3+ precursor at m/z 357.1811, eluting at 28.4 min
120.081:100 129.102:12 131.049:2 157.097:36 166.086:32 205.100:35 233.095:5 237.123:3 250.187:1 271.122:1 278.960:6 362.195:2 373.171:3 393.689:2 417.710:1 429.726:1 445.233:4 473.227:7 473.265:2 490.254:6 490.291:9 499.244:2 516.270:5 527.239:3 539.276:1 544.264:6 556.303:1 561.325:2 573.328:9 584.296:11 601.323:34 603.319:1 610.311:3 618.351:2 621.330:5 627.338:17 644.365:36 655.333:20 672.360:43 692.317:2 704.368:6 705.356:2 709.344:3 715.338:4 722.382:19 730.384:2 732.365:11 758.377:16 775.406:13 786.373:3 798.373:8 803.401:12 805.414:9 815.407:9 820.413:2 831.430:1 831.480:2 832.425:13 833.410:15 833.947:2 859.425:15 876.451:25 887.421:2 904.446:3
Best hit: TMKMRGQAF
P(correct): 99%
Calculated monoisotopic mass: 1068.5209 Da
Precursor error: +0.6 ppm
Explained intensity: 38%
Protein: U2 small nuclear ribonucleoprotein B'' (SNRPB2, P08579)
Protein positions: 45-53
Order not fixed by the main ion series: T1-M2, M4-G6
Peaks accounted for: 120.081 immonium F, 205.100 a2, 166.086 y1, 876.451 a8, 833.410 b7, 815.407 b7-H2O, 805.414 a7, 473.227 MRGQ internal, 233.095 b2, 904.446 b8, 709.344 y6, 237.123 y2, 705.356 b6, 692.317 y6-NH3, 473.265 KMRG internal, 887.421 b8-NH3, 820.413 y7-NH3

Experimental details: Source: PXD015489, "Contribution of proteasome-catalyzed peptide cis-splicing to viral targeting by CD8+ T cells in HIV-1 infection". Material from Homo sapiens was analysed. Recorded for this sample: strain: C8166; material: T cell line cells; treatment: HIV-1 IIIB infection; extract: HLA class I-bound peptides (W6/32 immunoprecipitation). Take into account that no protease digestion was applied to these peptides. Tandem mass spectra were obtained on Orbitrap Fusion Lumos.